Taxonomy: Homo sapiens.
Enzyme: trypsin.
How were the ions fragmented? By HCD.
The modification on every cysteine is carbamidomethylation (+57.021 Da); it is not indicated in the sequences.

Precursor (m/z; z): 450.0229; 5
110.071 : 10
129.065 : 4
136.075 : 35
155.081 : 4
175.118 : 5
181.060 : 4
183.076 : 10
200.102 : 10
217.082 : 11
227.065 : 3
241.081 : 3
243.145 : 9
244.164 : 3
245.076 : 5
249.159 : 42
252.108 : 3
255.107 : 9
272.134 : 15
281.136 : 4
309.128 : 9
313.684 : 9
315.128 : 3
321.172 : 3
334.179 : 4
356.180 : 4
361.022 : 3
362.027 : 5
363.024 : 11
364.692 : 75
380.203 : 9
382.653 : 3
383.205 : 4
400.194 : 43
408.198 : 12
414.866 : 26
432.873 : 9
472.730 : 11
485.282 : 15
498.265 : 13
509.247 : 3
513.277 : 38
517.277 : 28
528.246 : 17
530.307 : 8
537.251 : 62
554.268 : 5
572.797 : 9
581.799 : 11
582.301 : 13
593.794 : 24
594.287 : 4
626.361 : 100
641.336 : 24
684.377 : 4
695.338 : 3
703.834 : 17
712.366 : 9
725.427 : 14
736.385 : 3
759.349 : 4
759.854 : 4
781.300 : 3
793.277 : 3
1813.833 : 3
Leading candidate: DRQLQAQDEEGGGHVPERPK - very high
Modified residues: none | Formula: C92H148N32O34 | Calculated monoisotopic mass: 2245.0836 Da | Mass error: -2.4 ppm | Intensity explained: 50% | Source protein: Lymphocyte-specific protein 1 (LSP1, P33241) | Residues: 41-60 | Species: Homo sapiens | Precursor neutral mass: 2245.078 Da | Order not shown by the fragments: D1-R2, D8-E9, G11-H14, P16-R18, P19-K20
Peak assignments: {"y(2)": 244.164, "y(5)": 626.361, "y(5)²⁺": 313.684, "y(6)": 725.427, "y(10)²⁺": 517.277, "y(11)²⁺": 581.799, "y(13)²⁺": 703.834, "b(2)": 272.134, "b(3)": 400.194, "b(4)": 513.277, "b(5)": 641.336, "b(5)²⁺": 321.172, "b(6)": 712.366, "y(11)-H2O²⁺": 572.797, "y(14)-NH3²⁺": 759.349, "b(2)-NH3": 255.107, "b(6)-NH3": 695.338, "a(4)": 485.282, "a(6)": 684.377, "internal QA": 200.102, "internal DE-CO": 217.082, "internal DE-H2O": 227.065, "internal DE": 245.076, "internal GGH": 252.108, "internal GGGH": 309.128, "internal AQD": 315.128, "internal PER": 383.205, "H immonium": 110.071, "y(11)²⁺ 13C": 582.301, "y(14)-NH3²⁺ 13C": 759.854}